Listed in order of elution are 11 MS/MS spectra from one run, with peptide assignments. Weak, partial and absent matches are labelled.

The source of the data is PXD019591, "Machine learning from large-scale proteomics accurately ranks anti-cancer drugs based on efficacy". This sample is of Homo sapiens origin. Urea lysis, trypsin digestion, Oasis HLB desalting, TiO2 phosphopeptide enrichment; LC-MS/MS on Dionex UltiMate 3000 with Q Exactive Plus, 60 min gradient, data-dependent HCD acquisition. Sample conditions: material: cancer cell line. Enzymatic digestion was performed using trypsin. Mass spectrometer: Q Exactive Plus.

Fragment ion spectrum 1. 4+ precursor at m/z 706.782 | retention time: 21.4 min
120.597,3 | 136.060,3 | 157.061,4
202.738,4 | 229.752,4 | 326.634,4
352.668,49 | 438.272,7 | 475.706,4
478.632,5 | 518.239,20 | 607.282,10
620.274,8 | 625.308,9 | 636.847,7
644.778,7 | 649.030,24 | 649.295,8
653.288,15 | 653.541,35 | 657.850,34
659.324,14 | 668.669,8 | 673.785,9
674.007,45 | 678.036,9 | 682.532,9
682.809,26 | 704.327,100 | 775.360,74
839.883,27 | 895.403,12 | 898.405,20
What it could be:
1. DS[Phospho]SRHS[Phospho]TSQEGQDTIHGHPGSSSGGR, very low, 10%
2. DSS[Phospho]RHS[Phospho]TSQEGQDTIHGHPGSSSGGR, very low, 10%
3. DS[Phospho]S[Phospho]RHSTSQEGQDTIHGHPGSSSGGR, very low, 10%
4. DSSRHS[Phospho]TS[Phospho]QEGQDTIHGHPGSSSGGR, very low, 10%
Too few site-determining ions to place the modification firmly.
Measured neutral mass: 2823.099 Da
Peak annotations for the leading candidate: 607.282 y7 | 704.327 y8 | 352.668 y8++ | 898.405 y10 | 518.239 y11++ | 625.308 y13++ | 682.809 y14++ | 775.360 y16++ | 839.883 y17++ | 895.403 y18-NH3++

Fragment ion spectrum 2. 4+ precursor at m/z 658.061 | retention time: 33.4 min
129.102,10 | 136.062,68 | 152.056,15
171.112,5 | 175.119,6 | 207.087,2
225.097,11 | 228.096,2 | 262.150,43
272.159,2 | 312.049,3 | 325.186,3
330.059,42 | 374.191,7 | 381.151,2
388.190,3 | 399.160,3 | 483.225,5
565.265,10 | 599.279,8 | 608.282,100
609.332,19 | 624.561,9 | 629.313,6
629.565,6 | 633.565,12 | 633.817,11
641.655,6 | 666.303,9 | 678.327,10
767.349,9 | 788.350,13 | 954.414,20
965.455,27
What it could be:
1. HSSSPLS[Phospho]PGGPTHLTKPTTTSSSER, moderate, 75%
2. HSSS[Phospho]PLSPGGPTHLTKPTTTSSSER, very low, 5%
Too few site-determining ions to place the modification firmly.
Measured neutral mass: 2628.215 Da
Peak annotations for the leading candidate: 175.119 y1 | 565.265 y5 | 666.303 y6 | 767.349 y7 | 965.455 y9 | 483.225 y9++ | 225.097 b2 | 399.160 b4 | 207.087 b2-H2O | 381.151 b4-H2O | 678.327 b7-H3PO4 | 388.190 b8-H3PO4++ | 633.565 parent-H3PO4++++ | 633.817 parent-H3PO4++++ isotope

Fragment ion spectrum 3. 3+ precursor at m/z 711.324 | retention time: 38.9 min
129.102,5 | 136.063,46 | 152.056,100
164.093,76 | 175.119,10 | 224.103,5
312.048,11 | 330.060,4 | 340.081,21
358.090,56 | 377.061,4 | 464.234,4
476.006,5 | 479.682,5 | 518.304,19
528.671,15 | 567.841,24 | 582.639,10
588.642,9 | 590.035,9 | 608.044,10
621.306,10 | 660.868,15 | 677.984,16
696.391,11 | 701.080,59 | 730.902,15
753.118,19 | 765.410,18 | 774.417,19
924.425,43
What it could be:
1. AT[Phospho]SFSS[Phospho]AGEVPKPRPPSTR, low, 50%
2. ATS[Phospho]FSS[Phospho]AGEVPKPRPPSTR, very low, 35%
Too few site-determining ions to place the modification firmly.
Measured neutral mass: 2130.950 Da
Peak annotations for the leading candidate: 175.119 y1 | 518.304 y9++ | 567.841 y10++ | 660.868 y12++ | 696.391 y13++ | 730.902 y14-H3PO4++ | 774.417 y15-H3PO4++

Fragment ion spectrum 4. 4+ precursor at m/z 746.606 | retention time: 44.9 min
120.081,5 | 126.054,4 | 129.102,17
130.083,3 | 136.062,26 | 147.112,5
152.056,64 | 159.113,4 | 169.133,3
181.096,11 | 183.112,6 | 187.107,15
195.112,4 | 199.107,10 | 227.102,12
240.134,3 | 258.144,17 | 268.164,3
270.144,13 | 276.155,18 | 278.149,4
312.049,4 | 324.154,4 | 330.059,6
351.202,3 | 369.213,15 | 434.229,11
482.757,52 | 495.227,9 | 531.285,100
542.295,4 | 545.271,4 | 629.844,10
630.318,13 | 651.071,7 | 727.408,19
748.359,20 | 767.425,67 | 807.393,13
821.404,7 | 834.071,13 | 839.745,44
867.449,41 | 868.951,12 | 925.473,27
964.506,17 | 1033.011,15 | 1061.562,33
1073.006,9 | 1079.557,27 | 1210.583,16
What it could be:
1. VSVT[Phospho]PPEESQNSDTPPRPDRLPLDEK, high, 90%
Calculated mass: 2982.3972 Da
Matched intensity: 33%
Measured neutral mass: 2982.395 Da
Order not fixed by the main ion series: V1-S2, V3-T4, P6-E8, S9-Q10, N11-D13, T14-D24
Peak annotations: 147.112 y1 | 276.155 y2 | 767.425 y13++ | 925.473 y16++ | 1033.011 y18++ | 1210.583 y21++ | 807.393 y21+++ | 839.745 y22+++ | 187.107 b2 | 129.102 y1-H2O | 258.144 y2-H2O | 268.164 b3-H2O | 369.213 b4-H3PO4 | 821.404 b8-H3PO4 | 159.113 a2 | 324.154 internal PPE

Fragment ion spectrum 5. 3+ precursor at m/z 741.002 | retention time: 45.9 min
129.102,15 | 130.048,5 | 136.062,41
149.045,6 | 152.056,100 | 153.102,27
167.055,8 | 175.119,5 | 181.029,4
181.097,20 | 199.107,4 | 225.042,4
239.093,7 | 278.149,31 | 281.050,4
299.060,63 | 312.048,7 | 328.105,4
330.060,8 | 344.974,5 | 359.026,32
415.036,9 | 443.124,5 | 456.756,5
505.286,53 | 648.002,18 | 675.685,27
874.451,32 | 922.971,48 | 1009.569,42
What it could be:
1. T[Phospho]PPSTTVGSHS[Phospho]PPETPVLTR, very low, 25%
2. T[Phospho]PPSTT[Phospho]VGSHSPPETPVLTR, very low, 20%
3. T[Phospho]PPSTTVGS[Phospho]HSPPETPVLTR, very low, 15%
4. T[Phospho]PPST[Phospho]TVGSHSPPETPVLTR, very low, 15%
Too few site-determining ions to place the modification firmly.
Measured neutral mass: 2219.984 Da
Peak annotations for the leading candidate: 175.119 y1 | 456.756 y8++ | 1009.569 y9 | 505.286 y9++ | 874.451 y17-H3PO4++ | 922.971 y18-H3PO4++ | 181.097 b2-H3PO4 | 278.149 b3-H3PO4

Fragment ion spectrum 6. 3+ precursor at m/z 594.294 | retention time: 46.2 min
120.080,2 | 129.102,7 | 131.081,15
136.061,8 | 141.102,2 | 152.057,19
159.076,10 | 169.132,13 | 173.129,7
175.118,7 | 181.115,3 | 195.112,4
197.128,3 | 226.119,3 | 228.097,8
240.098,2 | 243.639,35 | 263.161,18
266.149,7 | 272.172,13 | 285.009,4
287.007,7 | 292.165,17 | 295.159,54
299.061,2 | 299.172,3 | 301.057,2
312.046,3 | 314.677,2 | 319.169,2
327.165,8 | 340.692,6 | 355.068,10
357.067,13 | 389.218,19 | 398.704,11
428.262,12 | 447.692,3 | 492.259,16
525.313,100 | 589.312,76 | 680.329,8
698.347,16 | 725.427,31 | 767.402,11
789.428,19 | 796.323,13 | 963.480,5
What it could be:
1. SAS[Phospho]VNKEPVSLPGIM[Oxidation]R, high, 95%
Calculated mass: 1779.8590 Da
Matched intensity: 61%
Measured neutral mass: 1779.860 Da
Order not fixed by the main ion series: S1-A2, S3-E7, P8-V9, S10-L11, G13-M15
Peak annotations: 175.118 y1 | 492.259 y4 | 589.312 y5 | 295.159 y5++ | 789.428 y7 | 159.076 b2 | 796.323 b7 | 428.262 y4-CH4SO | 525.313 y5-CH4SO | 263.161 y5-CH4SO++ | 725.427 y7-CH4SO | 228.097 b3-H3PO4 | 327.165 b4-H3PO4 | 698.347 b7-H3PO4 | 131.081 a2

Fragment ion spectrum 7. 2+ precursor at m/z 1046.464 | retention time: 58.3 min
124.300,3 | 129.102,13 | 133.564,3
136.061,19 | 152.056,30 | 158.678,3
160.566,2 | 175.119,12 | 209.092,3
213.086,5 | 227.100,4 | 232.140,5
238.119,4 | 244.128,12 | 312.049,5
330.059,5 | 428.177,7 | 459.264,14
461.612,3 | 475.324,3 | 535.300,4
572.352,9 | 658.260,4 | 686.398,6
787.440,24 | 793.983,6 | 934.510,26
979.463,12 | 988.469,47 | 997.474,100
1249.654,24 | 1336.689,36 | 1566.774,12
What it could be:
1. KDS[Phospho]DTESSDLFTNLNLGR, very high, 98%
Calculated mass: 2090.9158 Da
Matched intensity: 63%
Measured neutral mass: 2090.913 Da
Order not fixed by the main ion series: K1-D2, S3-D4, T5-E6, S8-L10, N15-L16
Peak annotations: 175.119 y1 | 232.140 y2 | 459.264 y4 | 572.352 y5 | 686.398 y6 | 787.440 y7 | 934.510 y8 | 1249.654 y11 | 1336.689 y12 | 1566.774 y14 | 244.128 b2 | 227.100 b2-NH3 | 428.177 b4-H3PO4 | 658.260 b6-H3PO4 | 997.474 parent-H3PO4++

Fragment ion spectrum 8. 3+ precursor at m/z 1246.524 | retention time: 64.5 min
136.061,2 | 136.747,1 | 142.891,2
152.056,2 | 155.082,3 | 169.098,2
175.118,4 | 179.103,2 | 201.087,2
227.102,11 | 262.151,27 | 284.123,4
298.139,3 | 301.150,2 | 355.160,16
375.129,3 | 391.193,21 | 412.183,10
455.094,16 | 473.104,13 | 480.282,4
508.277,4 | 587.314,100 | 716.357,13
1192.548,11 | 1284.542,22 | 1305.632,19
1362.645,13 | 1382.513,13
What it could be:
1. APEPLGPADQSELGPEQLEAEVGES[Phospho]S[Phospho]DEEPVESR, high, 90%
Calculated mass: 3736.5554 Da
Matched intensity: 81%
Measured neutral mass: 3736.550 Da
Order not fixed by the main ion series: A1-P2, P4-L5, G6-E12, P15-E28, P30-V31
Peak annotations: 175.118 y1 | 262.151 y2 | 391.193 y3 | 587.314 y5 | 716.357 y6 | 169.098 b2 | 298.139 b3 | 508.277 b5 | 1192.548 b12 | 1305.632 b13 | 1362.645 b14 | 1382.513 y12-H3PO4 | 480.282 a5 | 155.082 internal GP | 201.087 internal EA | 227.102 internal PE | 284.123 internal PAD | 355.160 internal PEQ | 412.183 internal PADQ

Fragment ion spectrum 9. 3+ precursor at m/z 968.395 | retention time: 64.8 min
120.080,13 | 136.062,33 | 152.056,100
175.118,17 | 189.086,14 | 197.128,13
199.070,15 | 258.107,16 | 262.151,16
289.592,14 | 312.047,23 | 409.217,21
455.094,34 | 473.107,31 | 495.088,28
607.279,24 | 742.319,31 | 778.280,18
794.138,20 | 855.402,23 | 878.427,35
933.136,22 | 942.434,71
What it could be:
1. SEQSSMSIEFGQES[Phospho]PEQSLAM[Oxidation]DFSR, low, 45%
2. S[Phospho]EQSSMSIEFGQESPEQSLAM[Oxidation]DFSR, very low, 25%
3. SEQS[Phospho]SMSIEFGQESPEQSLAM[Oxidation]DFSR, very low, 10%
4. SEQSS[Phospho]MSIEFGQESPEQSLAM[Oxidation]DFSR, very low, 5%
Too few site-determining ions to place the modification firmly.
Measured neutral mass: 2902.163 Da
Peak annotations for the leading candidate: 175.118 y1 | 262.151 y2 | 409.217 y3 | 742.319 y6 | 855.402 y7 | 942.434 y8 | 607.279 y5-CH4SO | 199.070 b2-H2O | 189.086 a2 | 120.080 imm. F

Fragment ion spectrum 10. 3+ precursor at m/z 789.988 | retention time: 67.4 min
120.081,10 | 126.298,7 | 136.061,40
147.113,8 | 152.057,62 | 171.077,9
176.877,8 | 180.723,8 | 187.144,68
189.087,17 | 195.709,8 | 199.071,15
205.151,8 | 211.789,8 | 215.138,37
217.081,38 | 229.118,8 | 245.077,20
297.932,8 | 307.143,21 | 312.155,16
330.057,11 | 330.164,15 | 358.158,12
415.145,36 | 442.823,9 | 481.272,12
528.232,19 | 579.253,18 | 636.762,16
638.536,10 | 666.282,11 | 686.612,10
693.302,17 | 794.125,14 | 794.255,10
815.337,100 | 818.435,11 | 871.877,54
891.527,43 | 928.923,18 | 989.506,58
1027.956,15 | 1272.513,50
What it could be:
1. SES[Phospho]ELIDELSEDFDRSEC[Carbamidomethyl]K, moderate, 65%
2. S[Phospho]ESELIDELSEDFDRSEC[Carbamidomethyl]K, very low, 25%
Too few site-determining ions to place the modification firmly.
Measured neutral mass: 2366.942 Da
Peak annotations for the leading candidate: 147.113 y1 | 307.143 y2 | 1272.513 y10 | 636.762 y10++ | 693.302 y11++ | 815.337 y13++ | 871.877 y14++ | 217.081 b2 | 199.071 b2-H2O | 415.145 b4-H3PO4 | 528.232 b5-H3PO4 | 189.087 a2 | 229.118 internal ID | 245.077 internal DE | 312.155 internal ELS-H2O | 330.164 internal ELS | 358.158 internal IDE | 120.081 imm. F

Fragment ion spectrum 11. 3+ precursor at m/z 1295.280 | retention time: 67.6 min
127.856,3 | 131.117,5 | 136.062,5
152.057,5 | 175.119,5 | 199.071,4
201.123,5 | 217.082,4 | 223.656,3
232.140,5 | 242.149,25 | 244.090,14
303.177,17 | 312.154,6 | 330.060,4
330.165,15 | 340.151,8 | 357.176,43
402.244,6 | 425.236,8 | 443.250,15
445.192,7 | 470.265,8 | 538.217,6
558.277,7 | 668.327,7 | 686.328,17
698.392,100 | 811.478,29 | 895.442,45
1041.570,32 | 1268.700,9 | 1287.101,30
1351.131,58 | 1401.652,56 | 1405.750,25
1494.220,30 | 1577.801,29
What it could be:
1. LQDISELLATGAGLSES[Phospho]EAEPDGDHNITELPQAVAGR, very low, 35%
2. LQDISELLATGAGLS[Phospho]ESEAEPDGDHNITELPQAVAGR, very low, 35%
3. LQDISELLAT[Phospho]GAGLSESEAEPDGDHNITELPQAVAGR, very low, 20%
Too few site-determining ions to place the modification firmly.
Measured neutral mass: 3882.818 Da
Peak annotations for the leading candidate: 175.119 y1 | 232.140 y2 | 303.177 y3 | 402.244 y4 | 698.392 y7 | 811.478 y8 | 1041.570 y10 | 1268.700 y12 | 1405.750 y13 | 1577.801 y15 | 895.442 y17++ | 242.149 b2 | 357.176 b3 | 470.265 b4 | 686.328 b6 | 1494.220 y30-H3PO4++ | 340.151 b3-NH3 | 668.327 b6-H2O | 199.071 internal SE-H2O | 201.123 internal IS | 217.082 internal SE | 244.090 internal QD | 312.154 internal ISE-H2O | 330.165 internal ISE | 443.250 internal ISEL | 445.192 internal DISE